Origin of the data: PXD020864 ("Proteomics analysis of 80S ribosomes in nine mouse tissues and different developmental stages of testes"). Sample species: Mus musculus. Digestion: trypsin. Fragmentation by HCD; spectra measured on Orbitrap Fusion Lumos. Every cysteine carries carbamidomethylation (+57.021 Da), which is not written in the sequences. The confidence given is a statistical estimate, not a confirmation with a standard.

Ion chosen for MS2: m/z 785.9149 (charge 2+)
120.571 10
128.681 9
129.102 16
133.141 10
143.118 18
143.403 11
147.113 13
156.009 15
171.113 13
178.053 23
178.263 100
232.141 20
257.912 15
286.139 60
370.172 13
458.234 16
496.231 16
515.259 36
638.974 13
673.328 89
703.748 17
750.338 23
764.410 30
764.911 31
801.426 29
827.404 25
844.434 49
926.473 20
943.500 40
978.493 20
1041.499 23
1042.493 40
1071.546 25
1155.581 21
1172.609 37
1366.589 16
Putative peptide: GIDLTQVK[Carbamyl]GTGPEGR
P(correct): 90%
Chemical formula: C65H111N21O24; Theoretical neutral mass: 1569.8111 Da; Precursor mass error: +2.6 ppm; Taxon: Mus musculus; Order not shown by the fragments: G1-I2, G9-T10, P12-E13, G14-R15
Annotation: 232.14 = y2+; 458.23 = y4+; 515.26 = y5+; 673.33 = y7+; 844.43 = y8+; 943.50 = y9+; 1071.55 = y10+; 1172.61 = y11+; 171.11 = b2+; 286.14 = b3+; 827.40 = y8-NH3+; 926.47 = y9-NH3+; 1155.58 = y11-NH3+; 143.12 = a2+